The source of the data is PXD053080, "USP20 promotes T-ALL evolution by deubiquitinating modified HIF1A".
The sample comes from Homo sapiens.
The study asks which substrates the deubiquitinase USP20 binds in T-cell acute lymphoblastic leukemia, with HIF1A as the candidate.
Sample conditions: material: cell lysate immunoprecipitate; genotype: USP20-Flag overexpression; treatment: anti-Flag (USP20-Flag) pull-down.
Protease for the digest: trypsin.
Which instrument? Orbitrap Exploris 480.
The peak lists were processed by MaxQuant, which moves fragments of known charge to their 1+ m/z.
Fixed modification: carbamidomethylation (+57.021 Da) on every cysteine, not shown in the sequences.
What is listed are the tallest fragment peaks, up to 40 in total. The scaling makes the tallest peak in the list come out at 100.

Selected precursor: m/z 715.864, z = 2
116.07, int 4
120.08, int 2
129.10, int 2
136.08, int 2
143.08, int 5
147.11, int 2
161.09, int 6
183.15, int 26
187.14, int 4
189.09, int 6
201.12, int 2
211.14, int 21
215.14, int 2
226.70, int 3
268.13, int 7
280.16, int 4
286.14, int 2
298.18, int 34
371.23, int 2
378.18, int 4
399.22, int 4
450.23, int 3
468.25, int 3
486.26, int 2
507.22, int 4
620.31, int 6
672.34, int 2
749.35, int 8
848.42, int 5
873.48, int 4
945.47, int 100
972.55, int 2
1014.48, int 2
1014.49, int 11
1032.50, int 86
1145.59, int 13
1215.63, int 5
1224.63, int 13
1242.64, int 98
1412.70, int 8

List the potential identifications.
STPLSPVEIECAK (0.99)

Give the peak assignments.
129.10: y1-H2O, 147.11: y1, 161.09: a2, 183.15: internal PL-CO, 189.09: b2, 201.12: y2-NH3, 211.14: internal PL, 268.13: b3-H2O, 280.16: internal PLS-H2O, 286.14: b3, 298.18: internal PLS, 371.23: a4, 378.18: y3, 399.22: b4, 468.25: b5-H2O, 486.26: b5, 507.22: y4, 620.31: y5, 672.34: y12++, 749.35: y6, 848.42: y7, 945.47: y8, 1014.49: y9-H2O, 1032.50: y9, 1145.59: y10, 1224.63: y11-H2O, 1242.64: y11

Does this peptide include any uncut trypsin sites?
Zero.